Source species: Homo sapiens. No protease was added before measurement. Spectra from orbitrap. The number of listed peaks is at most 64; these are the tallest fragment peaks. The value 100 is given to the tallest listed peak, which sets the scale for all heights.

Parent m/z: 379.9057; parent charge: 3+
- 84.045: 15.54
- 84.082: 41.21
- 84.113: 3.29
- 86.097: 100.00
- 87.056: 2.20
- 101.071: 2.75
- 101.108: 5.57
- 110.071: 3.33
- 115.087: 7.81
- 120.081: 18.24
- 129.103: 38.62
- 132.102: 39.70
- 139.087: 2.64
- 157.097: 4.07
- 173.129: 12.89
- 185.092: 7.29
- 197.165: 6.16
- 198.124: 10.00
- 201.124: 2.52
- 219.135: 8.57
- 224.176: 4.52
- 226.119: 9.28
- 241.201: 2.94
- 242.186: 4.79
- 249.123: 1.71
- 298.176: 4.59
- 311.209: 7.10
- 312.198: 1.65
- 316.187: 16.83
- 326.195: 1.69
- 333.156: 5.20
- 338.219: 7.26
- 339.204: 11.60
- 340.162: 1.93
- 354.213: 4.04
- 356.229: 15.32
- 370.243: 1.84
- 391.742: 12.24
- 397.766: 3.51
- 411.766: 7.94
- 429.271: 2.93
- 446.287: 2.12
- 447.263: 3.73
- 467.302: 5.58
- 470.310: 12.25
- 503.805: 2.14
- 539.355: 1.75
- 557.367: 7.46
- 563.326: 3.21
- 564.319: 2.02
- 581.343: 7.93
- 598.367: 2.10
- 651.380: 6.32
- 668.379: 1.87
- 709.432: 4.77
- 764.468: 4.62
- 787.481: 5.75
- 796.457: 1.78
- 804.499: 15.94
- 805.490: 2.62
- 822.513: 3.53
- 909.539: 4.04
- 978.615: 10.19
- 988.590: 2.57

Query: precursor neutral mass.
Using (m/z − 1.00728) × 3, the mass is 1136.695 Da.

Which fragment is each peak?
132.102 y1
219.135 y2
316.187 y3
429.271 y4
557.367 y5
391.742 y7++
242.186 b2
356.229 b3
581.343 b5
709.432 b6
822.513 b7
411.766 b7++
503.805 b9++
201.124 y2-H2O
298.176 y3-H2O
539.355 y5-H2O
764.468 y7-H2O
224.176 b2-H2O
338.219 b3-H2O
339.204 b3-NH3
563.326 b5-H2O
564.319 b5-NH3
804.499 b7-H2O
805.490 b7-NH3
988.590 b9-H2O
101.108 a1
157.097 int(PS-CO)
185.092 int(PS)
198.124 int(PQ-CO)
226.119 int(PQ)
340.162 int(NPQ)
354.213 int(PQK)
370.243 int(QKL)
651.380 int(PQKLPS)
84.045 Imm-Q-NH3
84.082 Imm-K-NH3
86.097 Imm-L/I
87.056 Imm-N
101.071 Imm-Q

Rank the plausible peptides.
KINPQKLPSL [0.99]

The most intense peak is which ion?
The signal at m/z 86.097 corresponds to Imm-L/I, namely the immonium ion of leucine or isoleucine.

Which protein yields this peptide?
AP-3 complex subunit mu-2 (AP3M2, P53677), residues 345 to 354.

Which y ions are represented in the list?
y1, y2, y3, y4, y5 and y7.